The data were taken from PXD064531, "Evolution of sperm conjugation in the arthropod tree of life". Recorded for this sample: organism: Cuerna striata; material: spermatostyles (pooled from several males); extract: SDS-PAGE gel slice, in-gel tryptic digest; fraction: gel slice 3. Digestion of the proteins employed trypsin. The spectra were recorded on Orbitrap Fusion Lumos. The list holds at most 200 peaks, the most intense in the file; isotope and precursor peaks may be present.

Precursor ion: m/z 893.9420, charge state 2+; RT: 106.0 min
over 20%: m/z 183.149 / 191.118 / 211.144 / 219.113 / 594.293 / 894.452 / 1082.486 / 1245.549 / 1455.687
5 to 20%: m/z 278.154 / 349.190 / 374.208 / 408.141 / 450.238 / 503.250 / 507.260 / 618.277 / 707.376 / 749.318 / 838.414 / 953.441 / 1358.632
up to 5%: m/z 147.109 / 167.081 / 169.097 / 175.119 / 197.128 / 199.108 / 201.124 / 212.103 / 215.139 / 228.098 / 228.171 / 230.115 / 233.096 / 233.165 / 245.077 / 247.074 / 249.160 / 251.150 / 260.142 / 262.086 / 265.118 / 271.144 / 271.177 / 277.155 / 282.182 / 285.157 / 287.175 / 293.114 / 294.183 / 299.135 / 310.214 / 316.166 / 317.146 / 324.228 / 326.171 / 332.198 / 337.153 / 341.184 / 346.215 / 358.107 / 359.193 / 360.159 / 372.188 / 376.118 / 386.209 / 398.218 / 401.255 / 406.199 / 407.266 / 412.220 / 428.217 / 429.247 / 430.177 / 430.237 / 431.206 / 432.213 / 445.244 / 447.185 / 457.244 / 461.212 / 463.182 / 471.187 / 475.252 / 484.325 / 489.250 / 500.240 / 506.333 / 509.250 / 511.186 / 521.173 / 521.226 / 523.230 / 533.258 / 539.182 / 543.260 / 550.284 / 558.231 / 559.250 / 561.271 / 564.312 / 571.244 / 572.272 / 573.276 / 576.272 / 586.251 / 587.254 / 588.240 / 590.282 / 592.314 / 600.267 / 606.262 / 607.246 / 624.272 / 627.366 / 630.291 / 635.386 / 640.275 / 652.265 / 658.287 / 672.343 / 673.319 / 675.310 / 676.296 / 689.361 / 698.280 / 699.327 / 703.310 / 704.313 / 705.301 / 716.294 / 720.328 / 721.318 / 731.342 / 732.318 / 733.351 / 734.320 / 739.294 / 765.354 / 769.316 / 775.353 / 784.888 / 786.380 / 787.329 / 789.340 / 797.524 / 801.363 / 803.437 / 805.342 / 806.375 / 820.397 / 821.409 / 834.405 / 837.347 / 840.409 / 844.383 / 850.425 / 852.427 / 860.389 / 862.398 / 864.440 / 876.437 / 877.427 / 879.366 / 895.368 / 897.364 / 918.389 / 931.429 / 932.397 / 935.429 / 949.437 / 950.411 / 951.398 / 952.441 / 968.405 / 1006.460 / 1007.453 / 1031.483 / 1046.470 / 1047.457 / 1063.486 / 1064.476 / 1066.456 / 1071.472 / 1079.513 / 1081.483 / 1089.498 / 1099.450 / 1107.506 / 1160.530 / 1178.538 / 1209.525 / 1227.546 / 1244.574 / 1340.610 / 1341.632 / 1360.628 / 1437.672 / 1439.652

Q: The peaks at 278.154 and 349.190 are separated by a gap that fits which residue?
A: Observed difference: 71.036. Matching residue: alanine (A). Residue mass: 71.037.

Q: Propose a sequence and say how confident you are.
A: AFIPLYEN(deam)MLSGTAMK (very strong)

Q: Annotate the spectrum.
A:
- 1245.549: y11
- 1455.687: y13
- 219.113: b2
- 183.149: int. IP-CO
- 191.118: a2
- 594.293: y6
- 211.144: int. IP
- 1082.486: y10
- 953.441: y9
- 838.414: y8
- 618.277: int. PLYEN(deam)
- 1358.632: y12
- 707.376: y7
- 507.260: y5
- 374.208: int. PLY
- 749.318: int. PLYEN(deam)M
- 503.250: int. PLYE
- 408.141: int. YEN(deam)
- 278.154: y2
- 349.190: y3
- 450.238: y4
- 1064.476: y10-H2O
- 1437.672: y13-H2O
- 1227.546: y11-H2O
- 293.114: int. YE
- 249.160: int. LY-CO
- 489.250: y5-H2O
- 317.146: int. SGTA
- 376.118: int. EN(deam)M
- 539.182: int. YEN(deam)M
- 332.198: b3
- 265.118: int. YE-CO
- 935.429: y9-H2O
- 429.247: b4
- 277.155: int. LY
- 360.159: int. N(deam)ML
- 1340.610: y12-H2O
- 521.226: int. LYEN(deam)
- 689.361: y7-H2O
- 1063.486: b9-NH3
- 212.103: int. GTA-H2O
- 230.115: int. GTA
- 247.074: int. N(deam)M
- 245.077: int. EN(deam)
- 401.255: a4
- 406.199: int. LYE
- 260.142: y2-H2O
- 358.107: int. EN(deam)M-H2O
- 784.888: y14 2+
- 201.124: int. LS
- 324.228: int. IPL
- 359.193: int. LSGT